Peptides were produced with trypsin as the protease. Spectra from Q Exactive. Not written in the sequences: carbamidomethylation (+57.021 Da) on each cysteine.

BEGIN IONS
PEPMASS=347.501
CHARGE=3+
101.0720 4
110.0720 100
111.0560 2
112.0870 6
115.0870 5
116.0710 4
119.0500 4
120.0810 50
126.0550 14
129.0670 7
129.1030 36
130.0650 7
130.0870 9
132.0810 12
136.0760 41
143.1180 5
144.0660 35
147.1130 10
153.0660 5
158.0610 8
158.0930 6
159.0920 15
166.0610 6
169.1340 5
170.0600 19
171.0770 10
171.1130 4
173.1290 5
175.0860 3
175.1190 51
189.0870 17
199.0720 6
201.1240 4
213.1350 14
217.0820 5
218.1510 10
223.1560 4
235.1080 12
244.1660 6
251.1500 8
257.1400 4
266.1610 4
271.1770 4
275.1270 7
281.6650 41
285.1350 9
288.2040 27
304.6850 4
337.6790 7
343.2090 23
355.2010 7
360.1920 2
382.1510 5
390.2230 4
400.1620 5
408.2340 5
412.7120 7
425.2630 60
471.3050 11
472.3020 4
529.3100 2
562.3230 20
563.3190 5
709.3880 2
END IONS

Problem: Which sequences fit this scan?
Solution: {"DTDFHHLR": "99%"}

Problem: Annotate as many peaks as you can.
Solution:
110.0720,imm. H
112.0870,imm. R-NH3
120.0810,imm. F
158.0930,y1-NH3
175.1190,y1
189.0870,a2
199.0720,b2-H2O
213.1350,y3^2
217.0820,b2
223.1560,internal HL-CO
251.1500,internal HL
257.1400,internal FH-CO
271.1770,y2-NH3
275.1270,internal HH
281.6650,y4^2
285.1350,internal FH
288.2040,y2
355.2010,y5^2
400.1620,internal DFH
408.2340,y3-NH3
412.7120,y6^2
425.2630,y3
562.3230,y4
709.3880,y5